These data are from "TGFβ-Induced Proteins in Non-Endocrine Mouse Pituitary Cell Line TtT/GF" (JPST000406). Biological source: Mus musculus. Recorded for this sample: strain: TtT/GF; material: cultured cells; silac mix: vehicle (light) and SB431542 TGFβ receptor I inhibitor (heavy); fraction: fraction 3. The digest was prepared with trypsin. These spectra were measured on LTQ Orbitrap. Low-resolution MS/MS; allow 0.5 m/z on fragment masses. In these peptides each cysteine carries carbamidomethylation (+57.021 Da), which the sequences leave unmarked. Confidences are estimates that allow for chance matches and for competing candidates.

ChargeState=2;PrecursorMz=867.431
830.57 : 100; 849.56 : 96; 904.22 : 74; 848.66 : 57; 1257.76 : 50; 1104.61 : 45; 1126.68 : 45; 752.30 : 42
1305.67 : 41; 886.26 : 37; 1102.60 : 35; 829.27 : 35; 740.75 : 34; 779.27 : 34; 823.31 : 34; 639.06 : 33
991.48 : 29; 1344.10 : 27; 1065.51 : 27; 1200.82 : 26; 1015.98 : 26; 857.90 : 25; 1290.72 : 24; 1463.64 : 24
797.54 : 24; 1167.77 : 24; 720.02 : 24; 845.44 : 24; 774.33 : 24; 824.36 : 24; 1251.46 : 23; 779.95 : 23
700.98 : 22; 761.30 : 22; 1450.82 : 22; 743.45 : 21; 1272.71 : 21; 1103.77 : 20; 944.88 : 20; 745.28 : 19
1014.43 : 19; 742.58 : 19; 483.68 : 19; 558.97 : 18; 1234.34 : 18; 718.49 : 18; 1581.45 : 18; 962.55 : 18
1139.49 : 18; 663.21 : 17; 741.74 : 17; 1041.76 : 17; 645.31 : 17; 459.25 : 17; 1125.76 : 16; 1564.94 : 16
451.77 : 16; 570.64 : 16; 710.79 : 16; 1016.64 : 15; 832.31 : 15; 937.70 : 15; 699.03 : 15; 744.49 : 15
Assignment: DPYTGEQISLFQAMK(+6.02)
Posterior probability: 0.99
Elemental formula: C71[13C]6H118N18O25S | Theoretical neutral mass: 1732.8438 Da | Backbone bonds with an ion: 7 of 14 | Protein: Plectin (Plec, Q9QXS1) | Residues: 2923-2937
Identified fragments: 459.25 [b4-H2O]; 645.31 [b6-H2O]; 663.21 [b6]; 743.45 [y6]; 774.33 [b7-NH3]; 830.57 [y7]; 991.48 [b9]; 1104.61 [b10]; 1200.82 [y10]; 1257.76 [y11]; 1450.82 [b13]